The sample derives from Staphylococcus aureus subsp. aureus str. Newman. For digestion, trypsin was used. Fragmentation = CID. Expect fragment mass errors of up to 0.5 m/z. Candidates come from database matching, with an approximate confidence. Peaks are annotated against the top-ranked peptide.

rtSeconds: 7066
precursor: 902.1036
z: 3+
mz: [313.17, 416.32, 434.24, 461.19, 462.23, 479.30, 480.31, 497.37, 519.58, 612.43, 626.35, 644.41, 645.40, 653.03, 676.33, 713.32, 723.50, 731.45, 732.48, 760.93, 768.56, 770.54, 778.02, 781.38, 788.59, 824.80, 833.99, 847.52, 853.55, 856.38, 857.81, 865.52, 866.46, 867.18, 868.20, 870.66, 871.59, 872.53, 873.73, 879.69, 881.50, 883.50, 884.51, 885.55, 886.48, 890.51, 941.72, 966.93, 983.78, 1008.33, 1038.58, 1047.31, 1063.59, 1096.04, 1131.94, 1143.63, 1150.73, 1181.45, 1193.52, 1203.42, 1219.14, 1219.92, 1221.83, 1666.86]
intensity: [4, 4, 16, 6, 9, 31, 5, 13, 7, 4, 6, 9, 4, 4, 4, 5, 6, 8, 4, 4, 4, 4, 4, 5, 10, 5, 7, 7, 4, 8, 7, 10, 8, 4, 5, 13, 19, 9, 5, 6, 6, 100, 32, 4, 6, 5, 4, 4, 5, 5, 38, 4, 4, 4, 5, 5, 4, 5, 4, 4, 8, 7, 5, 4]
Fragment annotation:
  723.50 y6
  870.66 y7
  941.72 y8
  1038.58 y9
  1143.63 y20²⁺
  1666.86 b15
  833.99 b15²⁺
  1219.14 b22²⁺
  479.30 y4-NH3
  480.31 y4-NH3 13C
Peptide call: EGMTSDTYTK(+8.01)VDDSQPAFINDILK(+8.01)
Certainty: 90%
Modified residues: a heavy SILAC label on K10 and a heavy SILAC label on K24; Formula: C104[13C]12H182N24[15N]4O43S; Calculated monoisotopic mass: 2703.2920 Da; Mass error: -1.1 ppm; Intensity explained: 21%; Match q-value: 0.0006; Protein's organism: Staphylococcus aureus; Measured neutral mass: 2703.289 Da